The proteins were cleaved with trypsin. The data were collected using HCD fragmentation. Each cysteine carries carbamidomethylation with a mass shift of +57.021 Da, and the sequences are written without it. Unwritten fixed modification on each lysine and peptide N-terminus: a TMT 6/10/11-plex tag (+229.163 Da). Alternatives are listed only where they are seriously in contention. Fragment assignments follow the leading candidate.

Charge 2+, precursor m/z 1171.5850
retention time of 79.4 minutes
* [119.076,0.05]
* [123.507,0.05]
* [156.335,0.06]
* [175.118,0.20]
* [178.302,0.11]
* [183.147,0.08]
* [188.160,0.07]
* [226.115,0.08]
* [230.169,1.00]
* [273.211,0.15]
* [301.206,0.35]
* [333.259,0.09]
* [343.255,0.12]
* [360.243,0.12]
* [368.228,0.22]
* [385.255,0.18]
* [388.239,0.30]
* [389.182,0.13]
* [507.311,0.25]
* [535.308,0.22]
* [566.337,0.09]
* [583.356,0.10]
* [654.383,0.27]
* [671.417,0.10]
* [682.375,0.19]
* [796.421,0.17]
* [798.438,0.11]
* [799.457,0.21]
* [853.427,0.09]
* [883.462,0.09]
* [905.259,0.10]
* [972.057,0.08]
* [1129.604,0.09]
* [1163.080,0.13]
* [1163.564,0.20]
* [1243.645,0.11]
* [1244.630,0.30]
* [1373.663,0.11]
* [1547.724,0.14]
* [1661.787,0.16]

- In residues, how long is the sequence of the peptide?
  The peptide has 21 residues.

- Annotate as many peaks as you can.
  - 230.169: intact tag
- 301.206: b1
- 388.239: b2
- 654.383: y6
- 507.311: a3
- 535.308: b3
- 368.228: y3-17
- 175.118: y1
- 682.375: b4
- 385.255: y3
- 796.421: b5
- 273.211: a1
- 1163.080: parent-17^2
- 389.182: int(GPFS)
- 360.243: a2
- 1243.645: y13
- 798.438: y8
- 583.356: y5
- 1129.604: y11
- 883.462: b6
- 566.337: y5-17

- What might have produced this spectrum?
  ASFFNSSEGGPFSGSAPTPLR
ID confidence: 0.99

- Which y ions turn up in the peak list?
  y1, y3, y5, y6, y8, y11 and y13.

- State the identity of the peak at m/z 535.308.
  The signal at m/z 535.308 corresponds to b3, namely the first 3 residues (ASF), charge 1+.